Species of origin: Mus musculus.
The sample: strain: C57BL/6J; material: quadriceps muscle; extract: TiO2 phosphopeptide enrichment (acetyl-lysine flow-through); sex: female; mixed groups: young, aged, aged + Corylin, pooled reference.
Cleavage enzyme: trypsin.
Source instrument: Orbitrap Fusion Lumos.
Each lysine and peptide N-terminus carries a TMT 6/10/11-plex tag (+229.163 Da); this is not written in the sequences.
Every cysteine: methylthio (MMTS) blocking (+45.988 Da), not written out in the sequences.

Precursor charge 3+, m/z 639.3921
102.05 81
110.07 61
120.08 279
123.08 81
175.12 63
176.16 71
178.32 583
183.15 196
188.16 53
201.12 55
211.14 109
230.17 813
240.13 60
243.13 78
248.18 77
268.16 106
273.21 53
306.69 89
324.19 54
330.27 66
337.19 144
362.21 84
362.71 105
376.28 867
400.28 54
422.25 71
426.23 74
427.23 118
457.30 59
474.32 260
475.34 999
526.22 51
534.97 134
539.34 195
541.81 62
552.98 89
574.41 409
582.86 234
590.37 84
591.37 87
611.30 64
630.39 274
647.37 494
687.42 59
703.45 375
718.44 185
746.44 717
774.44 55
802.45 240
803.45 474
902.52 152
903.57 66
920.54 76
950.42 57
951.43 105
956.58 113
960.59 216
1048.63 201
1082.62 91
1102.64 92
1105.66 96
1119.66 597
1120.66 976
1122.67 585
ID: GIGW[Trp->Kynurenin]VPIGSLEVVK
Match confidence: fairly confident
Formula: C84[13C]8H152N18[15N]2O23
Monoisotopic mass: 1915.1548 Da
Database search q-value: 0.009
Protein match: Nebulin (Neb, A0A571BF58)
Neutral mass: 1915.154 Da
Labelled peaks: y1 376.28, y2 475.34, y3 574.41, y4 703.45, y6 903.57, y7 960.59, b2 400.28, b3 457.30, b4 647.37, b5 746.44, b7 956.58, b9-H2O 1082.62, a5 718.44, PIG internal 268.16, imm E 102.05, cleaved tag 230.17